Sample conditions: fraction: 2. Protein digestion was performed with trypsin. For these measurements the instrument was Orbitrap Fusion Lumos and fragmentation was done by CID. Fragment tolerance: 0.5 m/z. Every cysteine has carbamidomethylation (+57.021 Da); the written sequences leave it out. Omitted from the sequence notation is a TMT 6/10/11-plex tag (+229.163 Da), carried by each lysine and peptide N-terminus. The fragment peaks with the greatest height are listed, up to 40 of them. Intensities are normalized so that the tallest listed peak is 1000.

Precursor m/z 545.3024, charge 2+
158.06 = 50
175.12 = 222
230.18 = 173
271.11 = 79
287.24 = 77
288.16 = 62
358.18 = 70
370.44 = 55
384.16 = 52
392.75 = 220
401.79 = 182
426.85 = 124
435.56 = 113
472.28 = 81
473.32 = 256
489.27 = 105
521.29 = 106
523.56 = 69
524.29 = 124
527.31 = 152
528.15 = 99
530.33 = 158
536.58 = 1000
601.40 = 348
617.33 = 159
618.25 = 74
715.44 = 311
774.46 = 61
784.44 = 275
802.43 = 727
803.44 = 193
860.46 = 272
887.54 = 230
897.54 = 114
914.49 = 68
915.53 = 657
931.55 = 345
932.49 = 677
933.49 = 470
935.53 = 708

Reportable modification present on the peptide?
No, nothing to report.

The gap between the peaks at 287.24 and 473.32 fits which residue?
Observed difference: 186.08. Matching residue: tryptophan (W). Residue mass: 186.08.

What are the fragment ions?
prec-H2O(2+) 536.58
b5 802.43
b6 915.53
b3 601.40
b4 715.44
b5-H2O 784.44
b2 473.32
a6 887.54
y1 175.12
y6 803.44
y5 617.33
b6-H2O 897.54
y4 489.27
y4-NH3 472.28
y2-NH3 271.11
b1 287.24
y5 13C 618.25
y3-NH3 358.18
a5 774.46
y1-NH3 158.06

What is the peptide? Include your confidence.
  GWQNSIR [99%]